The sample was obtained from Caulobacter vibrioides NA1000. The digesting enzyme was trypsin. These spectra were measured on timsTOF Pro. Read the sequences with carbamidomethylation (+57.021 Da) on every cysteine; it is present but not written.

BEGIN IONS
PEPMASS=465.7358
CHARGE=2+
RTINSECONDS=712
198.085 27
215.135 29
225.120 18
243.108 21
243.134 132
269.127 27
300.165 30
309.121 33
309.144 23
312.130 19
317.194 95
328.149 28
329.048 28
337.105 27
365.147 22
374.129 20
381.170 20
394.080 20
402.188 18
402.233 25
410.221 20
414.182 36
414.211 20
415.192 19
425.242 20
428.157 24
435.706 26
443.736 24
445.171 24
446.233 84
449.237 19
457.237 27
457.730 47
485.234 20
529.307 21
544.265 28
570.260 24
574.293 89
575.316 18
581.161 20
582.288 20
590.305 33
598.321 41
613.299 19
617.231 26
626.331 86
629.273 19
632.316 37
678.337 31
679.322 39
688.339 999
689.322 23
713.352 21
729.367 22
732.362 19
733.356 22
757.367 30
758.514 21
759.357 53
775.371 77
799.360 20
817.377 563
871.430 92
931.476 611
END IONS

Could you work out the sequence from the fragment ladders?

A neutral mass of 929.457 Da follows from the precursor at m/z 465.7358 with charge 2+.

The y ladder begins at 19.018 (water plus a proton) and is read from the C-terminus:
y(n) 317.194: +298.176 = a gap, left open
y(n) 446.233: +129.039 = E
y(n) 574.293: +128.060 = Q
y(n) 688.339: +114.046 = maybe N, or G + G
y(n) 817.377: +129.038 = E
Subtract the last y ion from the whole peptide (MH+): 113.09 = L/I

b ladder (N-terminus first), start = proton (1.007):
b2 243.134: +242.127 = a gap (could be E + L/I, or K + N, in either order)
b(n) 485.234: +242.100 = a gap (could be N + Q, in either order)

So far the sequence reads LE<114.046>QE<298.176>, with masses in place of the unread parts. Leu and Ile weigh the same, so both are written L.

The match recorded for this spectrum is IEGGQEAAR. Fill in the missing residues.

GG weighs 114.043, for the gap of 114.046.
AAR weighs 298.175, for the gap of 298.176.
Calculated mass 929.457 Da; observed 929.457 Da.

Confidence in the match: very high
Peak identities:
mz,ion
688.34,y7
817.38,y8
243.13,b2
317.19,y3
574.29,y5
446.23,y4
300.17,y3-NH3
215.14,a2
457.24,a5
243.11,int(GGQ)
485.23,b5
799.36,y8-H2O
613.30,y6-H2O
225.12,b2-H2O